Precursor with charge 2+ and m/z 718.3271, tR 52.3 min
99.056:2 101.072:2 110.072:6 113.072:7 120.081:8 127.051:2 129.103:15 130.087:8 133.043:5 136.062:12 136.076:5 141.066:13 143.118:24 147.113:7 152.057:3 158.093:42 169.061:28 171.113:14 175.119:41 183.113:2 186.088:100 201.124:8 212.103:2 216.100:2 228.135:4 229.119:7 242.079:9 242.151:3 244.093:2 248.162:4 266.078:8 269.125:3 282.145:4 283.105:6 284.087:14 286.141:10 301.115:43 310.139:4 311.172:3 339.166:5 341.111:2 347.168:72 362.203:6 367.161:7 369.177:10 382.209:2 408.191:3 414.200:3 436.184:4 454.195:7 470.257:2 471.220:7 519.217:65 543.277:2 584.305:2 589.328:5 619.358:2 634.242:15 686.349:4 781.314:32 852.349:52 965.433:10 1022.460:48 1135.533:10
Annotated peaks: {"immonium F": 120.08, "internal-LG-CO": 143.12, "a2": 158.09, "b2-NH3": 169.06, "internal-LG": 171.11, "y1": 175.12, "b2": 186.09, "internal-DL-CO": 201.12, "internal-DL": 229.12, "internal-GLA": 242.15, "b3-H2O": 283.11, "b3-NH3": 284.09, "internal-DLG": 286.14, "b3": 301.12, "y3": 347.17, "b4": 414.20, "b5-NH3": 454.20, "b5": 471.22, "y5": 519.22, "b6": 584.31, "y6": 634.24, "y7": 781.31, "y8": 852.35, "y9": 965.43, "y10": 1022.46, "y11": 1135.53}
Leading candidate: NADLGLAFDGDGDR
Estimated probability: 50%
Other contenders: NADIGLAFDGDGDR (confidence 50%)
Mass alone cannot separate the I and L versions.
Measured neutral mass: 1434.640 Da

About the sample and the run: Sample details: organism: Bacillus sp. The enzyme used for digestion was trypsin.